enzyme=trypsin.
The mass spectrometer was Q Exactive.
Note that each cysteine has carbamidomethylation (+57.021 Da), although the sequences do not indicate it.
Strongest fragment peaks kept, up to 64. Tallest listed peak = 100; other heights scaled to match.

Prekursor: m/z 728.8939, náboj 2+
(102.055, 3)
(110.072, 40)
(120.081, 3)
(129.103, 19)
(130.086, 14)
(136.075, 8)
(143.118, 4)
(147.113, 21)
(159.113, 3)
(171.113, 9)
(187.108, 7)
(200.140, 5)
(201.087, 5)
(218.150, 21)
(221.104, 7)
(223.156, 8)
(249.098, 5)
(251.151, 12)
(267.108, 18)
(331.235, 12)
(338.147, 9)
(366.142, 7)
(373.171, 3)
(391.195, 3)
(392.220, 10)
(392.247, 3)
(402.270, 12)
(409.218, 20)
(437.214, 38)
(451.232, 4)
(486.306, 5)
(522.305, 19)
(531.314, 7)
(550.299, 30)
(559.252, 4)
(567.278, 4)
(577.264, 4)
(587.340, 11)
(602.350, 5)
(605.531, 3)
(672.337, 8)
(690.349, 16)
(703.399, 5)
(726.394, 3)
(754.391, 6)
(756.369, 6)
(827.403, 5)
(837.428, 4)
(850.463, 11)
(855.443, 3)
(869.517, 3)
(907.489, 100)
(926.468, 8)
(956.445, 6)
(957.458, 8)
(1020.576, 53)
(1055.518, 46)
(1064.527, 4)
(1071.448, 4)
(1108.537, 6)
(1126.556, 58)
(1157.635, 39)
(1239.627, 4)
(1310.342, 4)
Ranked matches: {"VAEHLGFTAEALAK": "firm, 99%"}
Calculated monoisotopic mass: 1455.7722 Da | Share of listed intensity explained: 83% | Cleavages seen: 12 of 13 | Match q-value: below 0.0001 | From protein: Transketolase (tkt, A0A0B7GWP7) | Precursor neutral mass: 1455.773 Da
Ions assigned:
102.055,imm(E)
110.072,imm(H)
120.081,imm(F)
129.103,y1-H2O
130.086,y1-NH3
143.118,a2
147.113,y1
171.113,b2
200.140,y2-H2O
201.087,int AE
218.150,y2
223.156,int HL-CO
249.098,int EH-H2O
251.151,int HL
267.108,int EH
331.235,y3
338.147,int AEH
373.171,int TAEA
402.270,y4
409.218,a4
437.214,b4
451.232,int AEHL
522.305,a5
531.314,y5
550.299,b5
602.350,y6
703.399,y7
726.394,a7
754.391,b7
837.428,b8-H2O
850.463,y8
855.443,b8
907.489,y9
926.468,b9
1020.576,y10
1055.518,b10
1108.537,b11-H2O
1126.556,b11
1157.635,y11
1239.627,b12